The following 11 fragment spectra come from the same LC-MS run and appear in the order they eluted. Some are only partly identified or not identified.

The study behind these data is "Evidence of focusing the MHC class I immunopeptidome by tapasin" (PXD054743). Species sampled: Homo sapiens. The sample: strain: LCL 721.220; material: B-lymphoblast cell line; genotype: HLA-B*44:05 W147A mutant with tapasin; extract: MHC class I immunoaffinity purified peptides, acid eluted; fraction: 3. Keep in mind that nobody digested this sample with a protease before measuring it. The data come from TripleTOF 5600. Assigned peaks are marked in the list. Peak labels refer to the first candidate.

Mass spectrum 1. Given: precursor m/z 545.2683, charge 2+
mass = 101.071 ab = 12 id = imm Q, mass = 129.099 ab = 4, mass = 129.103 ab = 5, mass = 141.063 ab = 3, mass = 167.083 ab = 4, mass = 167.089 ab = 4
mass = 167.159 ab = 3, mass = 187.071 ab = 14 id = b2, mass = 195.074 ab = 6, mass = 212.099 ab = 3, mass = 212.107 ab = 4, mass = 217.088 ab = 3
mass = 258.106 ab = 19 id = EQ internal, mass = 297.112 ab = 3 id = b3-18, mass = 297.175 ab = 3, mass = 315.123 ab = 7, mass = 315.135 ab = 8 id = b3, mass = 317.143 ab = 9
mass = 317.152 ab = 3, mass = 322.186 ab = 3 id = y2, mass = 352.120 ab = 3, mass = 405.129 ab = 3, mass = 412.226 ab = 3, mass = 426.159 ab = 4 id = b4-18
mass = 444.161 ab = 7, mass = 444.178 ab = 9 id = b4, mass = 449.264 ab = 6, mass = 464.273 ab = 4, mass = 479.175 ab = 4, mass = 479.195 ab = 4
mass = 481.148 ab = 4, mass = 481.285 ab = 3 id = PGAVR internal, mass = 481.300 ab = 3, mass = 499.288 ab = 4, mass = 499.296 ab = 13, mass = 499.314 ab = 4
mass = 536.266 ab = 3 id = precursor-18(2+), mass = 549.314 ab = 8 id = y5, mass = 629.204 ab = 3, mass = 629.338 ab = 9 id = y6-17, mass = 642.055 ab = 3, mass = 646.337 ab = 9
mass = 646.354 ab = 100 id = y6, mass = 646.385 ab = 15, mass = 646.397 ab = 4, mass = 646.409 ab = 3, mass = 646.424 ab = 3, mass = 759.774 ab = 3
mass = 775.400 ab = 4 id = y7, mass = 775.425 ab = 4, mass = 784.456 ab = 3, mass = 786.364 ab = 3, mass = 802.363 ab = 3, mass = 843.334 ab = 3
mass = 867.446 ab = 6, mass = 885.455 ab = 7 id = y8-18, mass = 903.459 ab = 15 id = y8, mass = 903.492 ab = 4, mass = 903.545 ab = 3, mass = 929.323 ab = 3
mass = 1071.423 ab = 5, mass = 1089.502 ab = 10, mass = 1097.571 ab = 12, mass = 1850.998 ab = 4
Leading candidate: GEQEPGAVRF
Chance of being right: 95%
Competing matches: n/a
Cleavages seen: 5 of 9

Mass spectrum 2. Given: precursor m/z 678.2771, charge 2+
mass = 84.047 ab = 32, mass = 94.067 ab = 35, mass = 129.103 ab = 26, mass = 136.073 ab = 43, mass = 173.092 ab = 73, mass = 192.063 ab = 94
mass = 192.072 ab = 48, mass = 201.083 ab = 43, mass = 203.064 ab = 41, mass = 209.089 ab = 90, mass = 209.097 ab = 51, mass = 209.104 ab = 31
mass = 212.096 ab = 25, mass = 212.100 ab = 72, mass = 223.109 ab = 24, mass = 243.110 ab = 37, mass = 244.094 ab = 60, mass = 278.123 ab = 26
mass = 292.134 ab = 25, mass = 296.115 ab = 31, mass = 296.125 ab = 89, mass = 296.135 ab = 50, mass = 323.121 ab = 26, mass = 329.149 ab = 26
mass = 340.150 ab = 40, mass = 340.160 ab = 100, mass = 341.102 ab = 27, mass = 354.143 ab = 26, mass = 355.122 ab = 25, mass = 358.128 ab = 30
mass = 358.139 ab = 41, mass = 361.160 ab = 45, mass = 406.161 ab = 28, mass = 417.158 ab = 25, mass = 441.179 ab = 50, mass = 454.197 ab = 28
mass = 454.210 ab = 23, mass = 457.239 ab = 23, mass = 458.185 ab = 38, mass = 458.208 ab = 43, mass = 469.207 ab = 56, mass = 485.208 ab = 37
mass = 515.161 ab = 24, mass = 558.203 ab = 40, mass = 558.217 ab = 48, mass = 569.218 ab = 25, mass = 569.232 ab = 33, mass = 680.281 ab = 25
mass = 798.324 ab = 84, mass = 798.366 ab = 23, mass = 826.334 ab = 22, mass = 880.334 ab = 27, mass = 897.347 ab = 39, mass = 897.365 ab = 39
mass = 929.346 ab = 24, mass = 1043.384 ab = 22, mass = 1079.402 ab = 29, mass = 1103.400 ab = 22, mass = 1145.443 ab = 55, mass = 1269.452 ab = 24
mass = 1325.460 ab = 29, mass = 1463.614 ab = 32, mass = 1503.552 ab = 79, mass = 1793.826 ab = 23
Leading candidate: not identified

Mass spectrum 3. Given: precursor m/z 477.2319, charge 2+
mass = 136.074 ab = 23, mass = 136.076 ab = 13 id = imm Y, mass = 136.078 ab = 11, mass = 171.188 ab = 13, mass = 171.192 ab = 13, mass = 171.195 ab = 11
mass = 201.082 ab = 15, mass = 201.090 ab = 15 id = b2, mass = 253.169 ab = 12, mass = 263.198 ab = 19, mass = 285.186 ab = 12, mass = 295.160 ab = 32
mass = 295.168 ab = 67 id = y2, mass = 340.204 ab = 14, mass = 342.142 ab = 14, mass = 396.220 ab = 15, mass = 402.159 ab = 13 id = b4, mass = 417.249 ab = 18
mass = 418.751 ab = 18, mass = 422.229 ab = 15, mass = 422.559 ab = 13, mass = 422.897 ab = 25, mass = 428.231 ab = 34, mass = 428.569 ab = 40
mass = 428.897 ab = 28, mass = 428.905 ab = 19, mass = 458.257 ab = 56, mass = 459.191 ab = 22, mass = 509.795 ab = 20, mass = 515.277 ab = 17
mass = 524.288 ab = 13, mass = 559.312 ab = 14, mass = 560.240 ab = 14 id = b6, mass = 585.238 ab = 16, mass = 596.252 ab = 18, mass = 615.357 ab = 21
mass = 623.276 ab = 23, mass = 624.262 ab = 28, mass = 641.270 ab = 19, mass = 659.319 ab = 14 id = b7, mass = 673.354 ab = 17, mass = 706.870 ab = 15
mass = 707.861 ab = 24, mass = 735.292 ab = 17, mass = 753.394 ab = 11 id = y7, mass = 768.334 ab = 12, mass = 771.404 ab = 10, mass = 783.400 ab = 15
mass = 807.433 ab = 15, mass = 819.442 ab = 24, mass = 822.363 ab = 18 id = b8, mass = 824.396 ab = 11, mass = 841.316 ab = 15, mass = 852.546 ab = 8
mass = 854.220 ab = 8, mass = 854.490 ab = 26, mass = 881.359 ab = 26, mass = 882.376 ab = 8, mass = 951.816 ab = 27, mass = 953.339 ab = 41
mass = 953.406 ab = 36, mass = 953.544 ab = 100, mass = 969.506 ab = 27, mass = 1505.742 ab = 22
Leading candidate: AENSASVYI
Chance of being right: 85%
Competing matches: n/a
Cleavages seen: 5 of 8

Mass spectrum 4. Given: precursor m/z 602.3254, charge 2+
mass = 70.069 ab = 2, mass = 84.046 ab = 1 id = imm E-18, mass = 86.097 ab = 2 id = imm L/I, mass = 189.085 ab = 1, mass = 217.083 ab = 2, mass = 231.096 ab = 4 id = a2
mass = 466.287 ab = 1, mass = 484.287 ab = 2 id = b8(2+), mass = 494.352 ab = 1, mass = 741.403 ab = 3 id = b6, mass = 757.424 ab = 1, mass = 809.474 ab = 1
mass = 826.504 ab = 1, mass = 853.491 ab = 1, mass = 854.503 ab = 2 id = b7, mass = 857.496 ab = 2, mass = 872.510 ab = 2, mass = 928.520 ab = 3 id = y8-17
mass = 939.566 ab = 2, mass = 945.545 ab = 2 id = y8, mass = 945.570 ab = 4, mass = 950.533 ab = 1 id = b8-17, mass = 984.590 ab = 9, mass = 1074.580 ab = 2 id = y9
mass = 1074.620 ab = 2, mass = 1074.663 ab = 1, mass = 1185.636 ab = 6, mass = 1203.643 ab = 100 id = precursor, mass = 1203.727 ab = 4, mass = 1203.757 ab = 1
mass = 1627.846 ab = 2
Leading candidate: EEPKTRLLSM
Chance of being right: 90%
Competing matches: n/a
Cleavages seen: 5 of 9

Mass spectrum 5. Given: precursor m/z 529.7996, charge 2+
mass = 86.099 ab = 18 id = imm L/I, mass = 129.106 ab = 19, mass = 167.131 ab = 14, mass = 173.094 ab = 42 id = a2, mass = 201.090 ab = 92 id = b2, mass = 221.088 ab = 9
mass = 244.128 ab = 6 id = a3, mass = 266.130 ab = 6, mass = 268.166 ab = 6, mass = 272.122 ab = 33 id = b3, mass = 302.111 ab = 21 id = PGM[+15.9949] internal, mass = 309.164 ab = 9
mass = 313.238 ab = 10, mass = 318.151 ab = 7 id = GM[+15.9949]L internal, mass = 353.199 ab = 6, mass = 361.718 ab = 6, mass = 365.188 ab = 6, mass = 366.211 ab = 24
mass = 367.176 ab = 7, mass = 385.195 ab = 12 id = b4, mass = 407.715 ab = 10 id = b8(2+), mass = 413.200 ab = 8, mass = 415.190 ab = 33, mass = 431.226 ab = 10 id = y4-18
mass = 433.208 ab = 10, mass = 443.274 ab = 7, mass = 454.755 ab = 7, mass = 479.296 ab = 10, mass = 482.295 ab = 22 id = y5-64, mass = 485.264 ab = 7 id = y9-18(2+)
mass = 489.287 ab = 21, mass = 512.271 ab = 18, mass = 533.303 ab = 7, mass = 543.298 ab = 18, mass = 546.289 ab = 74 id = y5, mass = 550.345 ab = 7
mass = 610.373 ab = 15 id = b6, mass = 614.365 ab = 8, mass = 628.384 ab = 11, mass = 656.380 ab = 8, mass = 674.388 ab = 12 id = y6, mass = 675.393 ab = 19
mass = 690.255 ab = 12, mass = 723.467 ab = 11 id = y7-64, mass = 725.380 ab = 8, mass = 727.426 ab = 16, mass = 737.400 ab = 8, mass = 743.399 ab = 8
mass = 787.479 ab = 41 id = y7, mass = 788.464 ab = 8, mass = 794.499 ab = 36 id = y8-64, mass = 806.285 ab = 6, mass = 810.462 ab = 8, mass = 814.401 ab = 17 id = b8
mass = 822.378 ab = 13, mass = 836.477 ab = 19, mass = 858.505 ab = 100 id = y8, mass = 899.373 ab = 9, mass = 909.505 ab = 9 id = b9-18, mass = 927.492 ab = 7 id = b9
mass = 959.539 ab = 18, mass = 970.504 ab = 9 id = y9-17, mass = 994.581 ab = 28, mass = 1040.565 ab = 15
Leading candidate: AEALKPGM[+15.9949]LL
Chance of being right: 90%
Competing matches: n/a
Cleavages seen: 7 of 9

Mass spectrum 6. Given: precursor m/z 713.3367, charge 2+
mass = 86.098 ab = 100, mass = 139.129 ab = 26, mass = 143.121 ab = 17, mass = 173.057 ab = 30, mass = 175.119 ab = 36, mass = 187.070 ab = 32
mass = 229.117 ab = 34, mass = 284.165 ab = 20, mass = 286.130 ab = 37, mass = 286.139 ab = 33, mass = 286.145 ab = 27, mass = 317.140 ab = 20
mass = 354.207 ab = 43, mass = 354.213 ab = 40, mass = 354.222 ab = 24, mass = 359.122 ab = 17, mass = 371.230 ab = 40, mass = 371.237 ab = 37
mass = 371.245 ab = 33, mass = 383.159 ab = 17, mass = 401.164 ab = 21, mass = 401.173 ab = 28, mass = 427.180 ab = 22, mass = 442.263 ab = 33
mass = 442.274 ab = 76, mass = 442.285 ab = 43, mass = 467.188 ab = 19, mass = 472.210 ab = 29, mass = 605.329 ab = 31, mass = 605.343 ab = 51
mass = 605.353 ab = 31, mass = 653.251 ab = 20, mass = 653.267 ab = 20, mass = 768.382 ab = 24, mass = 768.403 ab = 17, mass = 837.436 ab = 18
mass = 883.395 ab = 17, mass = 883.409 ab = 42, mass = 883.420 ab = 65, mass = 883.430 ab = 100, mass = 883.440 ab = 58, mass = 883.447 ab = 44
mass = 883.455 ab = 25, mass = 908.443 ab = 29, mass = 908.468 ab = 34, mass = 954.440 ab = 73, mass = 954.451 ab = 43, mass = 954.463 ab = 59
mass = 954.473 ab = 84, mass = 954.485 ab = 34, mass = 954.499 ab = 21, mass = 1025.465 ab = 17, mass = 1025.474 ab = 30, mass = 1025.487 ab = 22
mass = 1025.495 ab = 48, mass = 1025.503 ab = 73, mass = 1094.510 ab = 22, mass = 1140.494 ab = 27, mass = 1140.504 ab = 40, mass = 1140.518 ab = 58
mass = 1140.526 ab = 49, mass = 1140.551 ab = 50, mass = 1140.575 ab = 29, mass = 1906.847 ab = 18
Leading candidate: no peptide assigned

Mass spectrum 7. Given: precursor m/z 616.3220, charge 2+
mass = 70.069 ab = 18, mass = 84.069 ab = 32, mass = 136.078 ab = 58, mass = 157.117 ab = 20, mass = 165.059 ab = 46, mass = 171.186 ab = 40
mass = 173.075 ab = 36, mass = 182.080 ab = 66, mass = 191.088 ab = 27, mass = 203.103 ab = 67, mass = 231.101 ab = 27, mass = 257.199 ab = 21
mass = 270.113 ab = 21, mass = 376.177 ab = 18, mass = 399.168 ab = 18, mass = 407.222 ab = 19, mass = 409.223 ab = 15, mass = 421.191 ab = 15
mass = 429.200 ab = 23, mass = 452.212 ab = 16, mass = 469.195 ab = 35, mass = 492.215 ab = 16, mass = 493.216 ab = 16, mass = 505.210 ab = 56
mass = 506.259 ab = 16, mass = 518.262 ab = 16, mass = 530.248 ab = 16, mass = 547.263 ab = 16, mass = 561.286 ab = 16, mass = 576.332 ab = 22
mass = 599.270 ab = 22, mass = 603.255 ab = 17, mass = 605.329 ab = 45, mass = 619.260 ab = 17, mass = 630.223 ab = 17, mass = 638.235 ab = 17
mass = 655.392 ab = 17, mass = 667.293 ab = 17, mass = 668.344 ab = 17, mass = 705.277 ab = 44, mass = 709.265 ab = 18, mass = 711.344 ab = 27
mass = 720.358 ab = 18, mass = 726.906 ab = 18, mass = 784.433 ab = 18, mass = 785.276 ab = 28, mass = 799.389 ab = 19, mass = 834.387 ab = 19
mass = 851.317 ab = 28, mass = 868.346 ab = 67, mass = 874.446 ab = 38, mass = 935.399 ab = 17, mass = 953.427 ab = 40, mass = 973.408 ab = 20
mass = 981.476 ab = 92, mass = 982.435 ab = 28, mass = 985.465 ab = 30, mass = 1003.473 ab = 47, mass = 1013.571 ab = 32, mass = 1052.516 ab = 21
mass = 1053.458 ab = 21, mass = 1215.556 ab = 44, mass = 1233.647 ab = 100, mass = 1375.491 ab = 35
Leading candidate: not identified

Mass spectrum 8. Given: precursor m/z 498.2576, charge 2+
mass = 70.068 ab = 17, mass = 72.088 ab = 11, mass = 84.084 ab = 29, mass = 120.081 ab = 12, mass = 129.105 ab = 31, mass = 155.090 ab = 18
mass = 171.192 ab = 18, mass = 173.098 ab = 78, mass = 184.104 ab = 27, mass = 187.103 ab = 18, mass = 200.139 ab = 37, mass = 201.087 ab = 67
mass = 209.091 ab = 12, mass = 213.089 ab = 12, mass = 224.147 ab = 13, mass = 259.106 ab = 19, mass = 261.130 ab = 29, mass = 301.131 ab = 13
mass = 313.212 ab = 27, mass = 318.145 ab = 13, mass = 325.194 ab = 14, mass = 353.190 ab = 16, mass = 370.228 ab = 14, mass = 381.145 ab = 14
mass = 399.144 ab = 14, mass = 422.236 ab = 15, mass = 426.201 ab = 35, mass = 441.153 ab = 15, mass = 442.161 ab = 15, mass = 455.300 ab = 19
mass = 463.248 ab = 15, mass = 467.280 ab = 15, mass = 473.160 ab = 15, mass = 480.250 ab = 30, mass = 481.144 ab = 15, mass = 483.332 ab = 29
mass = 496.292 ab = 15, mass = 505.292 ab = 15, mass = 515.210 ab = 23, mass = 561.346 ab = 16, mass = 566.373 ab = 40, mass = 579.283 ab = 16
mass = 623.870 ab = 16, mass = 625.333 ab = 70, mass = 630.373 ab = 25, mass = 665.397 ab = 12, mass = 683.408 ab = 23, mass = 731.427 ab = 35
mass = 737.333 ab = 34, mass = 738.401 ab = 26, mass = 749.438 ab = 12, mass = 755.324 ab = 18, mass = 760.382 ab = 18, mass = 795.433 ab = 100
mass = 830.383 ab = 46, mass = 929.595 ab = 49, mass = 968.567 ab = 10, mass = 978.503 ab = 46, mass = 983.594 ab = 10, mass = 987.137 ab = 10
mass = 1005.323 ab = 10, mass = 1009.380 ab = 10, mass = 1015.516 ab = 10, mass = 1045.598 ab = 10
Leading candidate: not identified

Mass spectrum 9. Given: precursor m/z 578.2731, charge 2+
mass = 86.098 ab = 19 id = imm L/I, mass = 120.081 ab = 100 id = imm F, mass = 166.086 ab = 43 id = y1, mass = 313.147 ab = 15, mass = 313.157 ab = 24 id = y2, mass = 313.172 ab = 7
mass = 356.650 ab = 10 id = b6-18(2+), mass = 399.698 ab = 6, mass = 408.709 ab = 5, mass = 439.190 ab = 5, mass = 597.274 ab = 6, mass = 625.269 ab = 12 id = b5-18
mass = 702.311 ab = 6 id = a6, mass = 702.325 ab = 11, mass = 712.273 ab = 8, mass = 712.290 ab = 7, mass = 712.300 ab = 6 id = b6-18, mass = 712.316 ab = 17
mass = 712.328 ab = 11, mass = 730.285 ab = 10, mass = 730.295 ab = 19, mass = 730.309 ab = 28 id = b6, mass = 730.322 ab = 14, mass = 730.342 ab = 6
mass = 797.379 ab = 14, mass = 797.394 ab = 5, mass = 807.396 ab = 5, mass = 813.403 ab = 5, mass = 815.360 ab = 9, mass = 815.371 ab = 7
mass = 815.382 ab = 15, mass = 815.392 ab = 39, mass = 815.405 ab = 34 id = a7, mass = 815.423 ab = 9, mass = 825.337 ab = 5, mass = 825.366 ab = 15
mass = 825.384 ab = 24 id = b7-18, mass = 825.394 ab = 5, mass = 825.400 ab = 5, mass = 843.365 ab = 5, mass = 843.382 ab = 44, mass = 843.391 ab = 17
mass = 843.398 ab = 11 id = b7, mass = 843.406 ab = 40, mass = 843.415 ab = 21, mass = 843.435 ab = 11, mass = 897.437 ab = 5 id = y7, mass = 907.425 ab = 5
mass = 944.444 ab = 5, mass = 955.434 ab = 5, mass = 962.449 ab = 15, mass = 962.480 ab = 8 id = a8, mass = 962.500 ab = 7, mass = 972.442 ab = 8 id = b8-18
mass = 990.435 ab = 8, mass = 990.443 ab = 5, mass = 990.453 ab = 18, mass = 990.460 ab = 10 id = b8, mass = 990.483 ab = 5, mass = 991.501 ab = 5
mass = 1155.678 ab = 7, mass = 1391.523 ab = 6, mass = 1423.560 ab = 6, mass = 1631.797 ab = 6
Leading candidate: EENRNSLFF
Chance of being right: 90%
Competing matches: n/a
Cleavages seen: 4 of 8

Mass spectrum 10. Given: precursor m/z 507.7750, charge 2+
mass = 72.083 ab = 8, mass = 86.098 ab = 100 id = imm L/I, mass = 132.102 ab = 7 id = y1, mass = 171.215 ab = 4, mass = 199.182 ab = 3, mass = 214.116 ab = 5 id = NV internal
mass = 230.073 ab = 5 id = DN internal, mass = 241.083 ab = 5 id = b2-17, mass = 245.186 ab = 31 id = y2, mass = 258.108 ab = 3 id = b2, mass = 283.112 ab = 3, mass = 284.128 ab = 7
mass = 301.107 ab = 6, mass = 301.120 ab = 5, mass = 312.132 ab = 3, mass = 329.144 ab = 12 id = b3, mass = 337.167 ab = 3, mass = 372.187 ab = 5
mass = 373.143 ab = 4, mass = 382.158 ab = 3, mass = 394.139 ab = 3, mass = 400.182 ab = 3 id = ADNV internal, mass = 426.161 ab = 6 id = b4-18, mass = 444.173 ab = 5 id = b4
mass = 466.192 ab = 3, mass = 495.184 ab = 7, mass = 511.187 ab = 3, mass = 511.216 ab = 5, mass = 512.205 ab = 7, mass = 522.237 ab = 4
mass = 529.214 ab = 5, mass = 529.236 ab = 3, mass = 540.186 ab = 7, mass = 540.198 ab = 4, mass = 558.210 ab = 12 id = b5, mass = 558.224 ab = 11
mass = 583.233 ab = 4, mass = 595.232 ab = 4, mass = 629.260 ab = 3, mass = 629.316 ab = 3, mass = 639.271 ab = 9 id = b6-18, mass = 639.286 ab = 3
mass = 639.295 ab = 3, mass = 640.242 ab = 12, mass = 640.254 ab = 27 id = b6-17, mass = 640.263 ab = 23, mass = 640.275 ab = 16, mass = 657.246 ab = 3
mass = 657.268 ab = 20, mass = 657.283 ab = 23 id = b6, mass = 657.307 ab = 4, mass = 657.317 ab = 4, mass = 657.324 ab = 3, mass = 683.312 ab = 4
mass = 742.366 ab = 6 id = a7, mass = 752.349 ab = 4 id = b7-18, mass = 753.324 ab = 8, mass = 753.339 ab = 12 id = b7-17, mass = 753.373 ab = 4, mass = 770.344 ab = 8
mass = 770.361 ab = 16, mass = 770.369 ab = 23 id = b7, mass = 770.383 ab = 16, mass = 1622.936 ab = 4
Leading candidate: QEADNVLIL
Chance of being right: 99%
Competing matches: n/a
Cleavages seen: 7 of 8

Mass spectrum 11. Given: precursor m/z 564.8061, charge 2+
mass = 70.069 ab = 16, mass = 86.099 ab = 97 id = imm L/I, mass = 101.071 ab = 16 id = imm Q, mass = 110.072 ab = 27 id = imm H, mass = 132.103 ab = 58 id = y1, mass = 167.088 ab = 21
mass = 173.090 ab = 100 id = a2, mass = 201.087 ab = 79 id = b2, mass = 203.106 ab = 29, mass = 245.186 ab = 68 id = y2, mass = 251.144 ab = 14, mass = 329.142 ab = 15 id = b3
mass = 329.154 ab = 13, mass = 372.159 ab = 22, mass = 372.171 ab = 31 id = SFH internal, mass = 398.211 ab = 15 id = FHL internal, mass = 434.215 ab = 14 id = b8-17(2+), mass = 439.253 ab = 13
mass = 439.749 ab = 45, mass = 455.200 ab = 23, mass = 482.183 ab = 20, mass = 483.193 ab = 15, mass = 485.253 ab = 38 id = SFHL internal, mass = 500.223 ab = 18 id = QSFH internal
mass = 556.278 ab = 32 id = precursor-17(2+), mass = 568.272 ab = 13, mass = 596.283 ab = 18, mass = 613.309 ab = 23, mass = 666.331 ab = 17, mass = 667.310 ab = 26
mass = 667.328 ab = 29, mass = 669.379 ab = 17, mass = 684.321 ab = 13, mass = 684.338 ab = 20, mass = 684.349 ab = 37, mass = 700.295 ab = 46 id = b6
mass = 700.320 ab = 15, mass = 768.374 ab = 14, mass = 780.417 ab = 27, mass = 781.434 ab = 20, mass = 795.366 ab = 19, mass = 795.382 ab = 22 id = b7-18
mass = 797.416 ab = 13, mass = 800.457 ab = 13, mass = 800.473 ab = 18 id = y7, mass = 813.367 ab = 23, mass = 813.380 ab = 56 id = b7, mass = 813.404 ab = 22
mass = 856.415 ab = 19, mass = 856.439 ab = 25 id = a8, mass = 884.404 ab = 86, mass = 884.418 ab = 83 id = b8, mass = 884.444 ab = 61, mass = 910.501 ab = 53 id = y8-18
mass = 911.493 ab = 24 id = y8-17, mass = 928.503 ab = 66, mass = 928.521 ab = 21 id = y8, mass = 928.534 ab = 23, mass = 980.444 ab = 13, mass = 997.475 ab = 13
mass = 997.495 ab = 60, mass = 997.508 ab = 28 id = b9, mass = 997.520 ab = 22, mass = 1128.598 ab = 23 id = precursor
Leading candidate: AEQSFHLALL
Chance of being right: 95%
Competing matches: n/a
Cleavages seen: 6 of 9